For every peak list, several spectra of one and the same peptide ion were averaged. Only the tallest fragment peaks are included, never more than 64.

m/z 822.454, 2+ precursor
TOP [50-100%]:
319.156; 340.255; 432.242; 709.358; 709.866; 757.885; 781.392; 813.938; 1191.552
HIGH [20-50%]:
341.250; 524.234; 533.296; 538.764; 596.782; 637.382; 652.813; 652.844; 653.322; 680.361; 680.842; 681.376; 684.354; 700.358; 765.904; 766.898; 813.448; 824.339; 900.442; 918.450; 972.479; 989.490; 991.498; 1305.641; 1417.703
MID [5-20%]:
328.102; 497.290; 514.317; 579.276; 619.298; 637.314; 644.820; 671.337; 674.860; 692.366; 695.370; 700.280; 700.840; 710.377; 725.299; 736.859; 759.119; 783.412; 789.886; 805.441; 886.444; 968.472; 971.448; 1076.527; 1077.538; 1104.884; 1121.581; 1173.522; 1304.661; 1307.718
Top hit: ILLIDSAHTFTLN[Deamidated]GK (near certain, 99%)
PTMs: deamidation on N13 | Bond coverage: 12 of 14 | Order not fixed by the main ion series: N13-K15
Identified fragments: 319.156: y3 +N[Deamidated]GK, 432.242: y4 +L, 533.296: y5 +T, 680.361: y6 +F, 781.392: y7 +T, 918.450: y8 +H, 989.490: y9 +A, 1076.527: y10 +S, 538.764: y10 2+, 1191.552: y11 +D, 1304.661: y12 +I, 652.813: y12 2+, 1417.703: y13 +L, 709.358: y13 2+, 765.904: y14 2+ +L, 340.255: b3 +ILL, 900.442: y8-H2O, 972.479: y9-NH3, 1173.522: y11-H2O, 700.358: y13-H2O 2+, 700.840: y13-NH3 2+, 637.382: b6-H2O, 1307.718: b12-H2O, 813.448: prec-H2O 2+, 813.938: prec-NH3 2+, 653.322: y12 2+ 13C, 709.866: y13 2+ 13C, 710.377: y13 2+ 13C2, 1077.538: y10 13C

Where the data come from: Sample organism: Zea mays. Method used for fragmentation: CID.